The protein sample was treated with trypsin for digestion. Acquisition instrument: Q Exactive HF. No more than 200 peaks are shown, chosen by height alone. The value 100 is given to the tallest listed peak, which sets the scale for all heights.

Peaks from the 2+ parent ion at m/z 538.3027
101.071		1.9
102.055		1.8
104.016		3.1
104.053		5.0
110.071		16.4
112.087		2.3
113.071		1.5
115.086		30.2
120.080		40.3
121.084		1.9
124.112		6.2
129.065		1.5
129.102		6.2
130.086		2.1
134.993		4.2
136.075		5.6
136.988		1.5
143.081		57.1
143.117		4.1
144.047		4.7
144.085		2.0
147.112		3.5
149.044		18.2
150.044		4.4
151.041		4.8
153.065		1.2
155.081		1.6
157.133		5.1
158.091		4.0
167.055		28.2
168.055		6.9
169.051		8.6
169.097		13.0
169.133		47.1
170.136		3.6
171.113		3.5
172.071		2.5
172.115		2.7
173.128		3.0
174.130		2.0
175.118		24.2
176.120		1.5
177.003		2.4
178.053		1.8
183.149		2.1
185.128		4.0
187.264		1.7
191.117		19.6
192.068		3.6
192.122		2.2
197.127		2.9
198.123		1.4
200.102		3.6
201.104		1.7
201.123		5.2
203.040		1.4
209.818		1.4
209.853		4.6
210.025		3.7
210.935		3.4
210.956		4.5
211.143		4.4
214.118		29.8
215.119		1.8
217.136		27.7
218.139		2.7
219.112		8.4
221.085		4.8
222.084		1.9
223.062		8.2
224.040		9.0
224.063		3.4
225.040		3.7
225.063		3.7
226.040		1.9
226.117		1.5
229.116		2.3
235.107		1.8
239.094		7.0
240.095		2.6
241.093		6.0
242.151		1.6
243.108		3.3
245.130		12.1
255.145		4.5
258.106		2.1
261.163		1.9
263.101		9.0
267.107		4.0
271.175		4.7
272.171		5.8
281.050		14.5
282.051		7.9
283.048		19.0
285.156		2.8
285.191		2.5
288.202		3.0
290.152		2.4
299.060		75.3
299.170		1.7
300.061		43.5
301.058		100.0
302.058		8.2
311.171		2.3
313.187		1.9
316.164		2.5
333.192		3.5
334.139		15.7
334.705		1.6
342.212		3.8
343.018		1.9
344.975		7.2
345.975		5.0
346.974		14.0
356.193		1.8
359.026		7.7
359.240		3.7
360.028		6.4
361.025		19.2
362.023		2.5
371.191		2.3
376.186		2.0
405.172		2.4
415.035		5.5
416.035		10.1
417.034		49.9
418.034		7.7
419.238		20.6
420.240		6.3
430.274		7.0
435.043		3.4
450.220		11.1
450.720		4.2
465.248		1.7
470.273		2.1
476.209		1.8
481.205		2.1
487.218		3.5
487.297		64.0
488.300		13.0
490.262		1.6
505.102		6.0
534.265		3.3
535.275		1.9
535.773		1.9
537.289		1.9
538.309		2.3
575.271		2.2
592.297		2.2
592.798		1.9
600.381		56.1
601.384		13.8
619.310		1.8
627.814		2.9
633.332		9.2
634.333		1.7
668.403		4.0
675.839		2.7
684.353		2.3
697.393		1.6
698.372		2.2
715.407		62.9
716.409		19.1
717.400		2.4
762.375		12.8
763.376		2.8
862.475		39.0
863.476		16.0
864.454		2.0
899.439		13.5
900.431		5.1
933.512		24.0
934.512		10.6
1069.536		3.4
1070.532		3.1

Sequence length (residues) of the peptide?
It has 11 residues.

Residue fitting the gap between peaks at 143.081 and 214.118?
The match is alanine (A): gap 71.037, residue mass 71.037.

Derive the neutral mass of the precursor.
1074.591 Da, which is the difference m/z − 1.00728 multiplied by 2.

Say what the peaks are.
175.118	y1
288.202	y2
359.240	y3
430.274	y4
487.297	y5
600.381	y6
715.407	y7
862.475	y8
933.512	y9
143.081	b2
214.118	b3
476.209	b5
158.091	y1-NH3
271.175	y2-NH3
342.212	y3-NH3
470.273	y5-NH3
697.393	y7-H2O
115.086	a2
200.102	int. GAA
242.151	int. LGA
313.187	int. LGAA
334.139	int. AFD
376.186	int. FDL
405.172	int. AAFD
112.087	imm. R-NH3
120.080	imm. F
121.084	imm. F 13C
144.085	b2 13C
176.120	y1 13C
215.119	b3 13C
488.300	y5 13C
601.384	y6 13C
716.409	y7 13C
863.476	y8 13C
934.512	y9 13C

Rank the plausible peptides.
AAAFDLGAALR [90%]
Probably mixed in: LMLANGLHEVDFPR, 3+, precursor 537.95. Ions: b2 245.130, y2 272.171, y3 419.238, y4 534.265, y5 633.332, y6 762.375, y7 899.439, y9 1069.536